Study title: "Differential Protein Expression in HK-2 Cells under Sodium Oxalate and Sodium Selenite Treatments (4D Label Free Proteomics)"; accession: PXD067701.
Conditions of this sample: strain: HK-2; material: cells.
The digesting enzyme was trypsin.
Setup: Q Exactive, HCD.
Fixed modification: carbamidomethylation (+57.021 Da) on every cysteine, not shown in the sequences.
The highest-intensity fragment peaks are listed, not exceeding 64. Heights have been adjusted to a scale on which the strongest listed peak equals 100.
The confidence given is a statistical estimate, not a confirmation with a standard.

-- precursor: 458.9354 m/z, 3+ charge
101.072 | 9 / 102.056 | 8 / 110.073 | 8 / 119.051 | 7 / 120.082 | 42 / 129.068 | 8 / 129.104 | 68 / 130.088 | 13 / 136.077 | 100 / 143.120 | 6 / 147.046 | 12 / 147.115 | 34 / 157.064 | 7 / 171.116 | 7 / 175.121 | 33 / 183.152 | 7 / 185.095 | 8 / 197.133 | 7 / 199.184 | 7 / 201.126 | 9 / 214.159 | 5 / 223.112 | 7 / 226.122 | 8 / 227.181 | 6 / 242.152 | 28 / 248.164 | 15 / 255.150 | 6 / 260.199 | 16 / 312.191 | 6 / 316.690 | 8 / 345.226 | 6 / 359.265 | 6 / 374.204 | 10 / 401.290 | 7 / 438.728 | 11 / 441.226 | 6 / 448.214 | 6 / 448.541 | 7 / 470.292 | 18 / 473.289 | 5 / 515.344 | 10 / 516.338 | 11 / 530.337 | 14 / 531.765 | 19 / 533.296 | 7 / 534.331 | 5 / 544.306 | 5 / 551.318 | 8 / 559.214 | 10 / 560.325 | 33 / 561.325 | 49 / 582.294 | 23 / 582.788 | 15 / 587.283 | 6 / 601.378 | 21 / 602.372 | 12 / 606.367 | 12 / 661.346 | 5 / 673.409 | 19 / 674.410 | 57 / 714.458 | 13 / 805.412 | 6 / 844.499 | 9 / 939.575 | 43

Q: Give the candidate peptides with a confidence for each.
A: YGSKPQIAEIIR (prob. 99%)

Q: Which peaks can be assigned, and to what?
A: 101.07 immonium Q; 102.06 immonium E; 136.08 immonium Y; 175.12 y1; 401.29 y3; 470.29 y8++; 530.34 y4; 544.31 b10++; 601.38 y5; 606.37 y11++; 661.35 b6; 714.46 y6; 939.58 y8

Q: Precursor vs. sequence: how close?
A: From the calculated m/z, 458.9295, an error of +12.8 ppm follows.